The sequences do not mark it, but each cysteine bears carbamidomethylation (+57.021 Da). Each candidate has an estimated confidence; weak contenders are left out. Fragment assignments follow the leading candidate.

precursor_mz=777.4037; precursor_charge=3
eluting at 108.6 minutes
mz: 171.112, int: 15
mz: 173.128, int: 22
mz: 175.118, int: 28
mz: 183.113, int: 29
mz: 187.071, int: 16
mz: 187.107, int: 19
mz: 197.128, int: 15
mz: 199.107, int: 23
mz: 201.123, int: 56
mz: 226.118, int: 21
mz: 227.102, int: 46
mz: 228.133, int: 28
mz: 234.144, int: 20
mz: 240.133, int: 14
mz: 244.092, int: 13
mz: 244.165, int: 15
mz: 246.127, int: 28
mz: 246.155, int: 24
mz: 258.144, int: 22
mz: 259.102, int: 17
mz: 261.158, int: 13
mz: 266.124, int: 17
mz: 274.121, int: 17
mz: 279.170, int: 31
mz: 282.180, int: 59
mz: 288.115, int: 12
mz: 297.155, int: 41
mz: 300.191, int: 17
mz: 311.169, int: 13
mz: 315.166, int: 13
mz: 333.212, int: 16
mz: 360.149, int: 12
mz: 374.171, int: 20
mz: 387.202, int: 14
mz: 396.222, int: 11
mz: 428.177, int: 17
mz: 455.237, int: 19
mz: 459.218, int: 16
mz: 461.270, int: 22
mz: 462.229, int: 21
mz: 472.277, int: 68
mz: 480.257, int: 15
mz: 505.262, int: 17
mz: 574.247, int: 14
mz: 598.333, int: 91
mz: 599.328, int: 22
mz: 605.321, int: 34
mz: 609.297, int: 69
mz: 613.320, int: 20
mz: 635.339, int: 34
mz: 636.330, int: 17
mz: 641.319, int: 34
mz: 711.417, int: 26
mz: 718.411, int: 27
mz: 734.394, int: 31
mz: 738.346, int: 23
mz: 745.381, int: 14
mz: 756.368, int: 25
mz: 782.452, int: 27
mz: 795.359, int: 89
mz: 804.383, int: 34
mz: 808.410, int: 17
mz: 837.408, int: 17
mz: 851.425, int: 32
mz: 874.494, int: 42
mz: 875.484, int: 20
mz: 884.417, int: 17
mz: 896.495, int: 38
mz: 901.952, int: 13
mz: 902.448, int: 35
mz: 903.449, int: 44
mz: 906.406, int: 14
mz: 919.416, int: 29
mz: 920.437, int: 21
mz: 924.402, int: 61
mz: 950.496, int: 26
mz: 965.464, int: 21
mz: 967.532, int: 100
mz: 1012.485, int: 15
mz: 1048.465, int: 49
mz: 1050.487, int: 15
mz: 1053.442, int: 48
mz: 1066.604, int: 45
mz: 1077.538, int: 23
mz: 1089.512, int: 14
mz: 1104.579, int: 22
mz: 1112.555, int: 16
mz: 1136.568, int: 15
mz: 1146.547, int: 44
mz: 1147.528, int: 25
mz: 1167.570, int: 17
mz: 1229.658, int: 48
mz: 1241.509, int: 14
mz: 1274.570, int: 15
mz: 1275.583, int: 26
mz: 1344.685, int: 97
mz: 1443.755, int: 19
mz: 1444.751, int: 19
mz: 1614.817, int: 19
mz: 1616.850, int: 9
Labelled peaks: 234.144 (y2); 333.212 (y3); 461.270 (y4); 598.333 (y5); 711.417 (y6); 782.452 (y7); 896.495 (y8); 967.532 (y9); 1066.604 (y10); 1229.658 (y11); 1344.685 (y12); 1443.755 (y13); 808.410 (y15^2); 902.448 (y17^2); 201.123 (b2); 300.191 (b3); 950.496 (y9-17); 183.113 (b2-18); 282.180 (b3-18); 173.128 (a2); 228.133 (internal VAG); 240.133 (internal SVA-18); 258.144 (internal SVA); 297.155 (internal QVS-18); 315.166 (internal QVS); 1444.751 (y13+i)
Possible identities:
- ISVAGVTSGN[+0.9840]VDYVANAIHQVSK: 75%
- ISVAGVTSGNVDYVANAIHQVSK isolated at M+1: 10%
Neutral mass: 2329.189 Da

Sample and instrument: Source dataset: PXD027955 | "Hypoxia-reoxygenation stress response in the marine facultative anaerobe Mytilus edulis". Sample source (organism): Mytilus edulis. Experimental condition: material: digestive gland mitochondria; extract: phosphoprotein enrichment; treatment: normoxic control. Proteolytic enzyme: trypsin. Analysis was carried out on Q Exactive.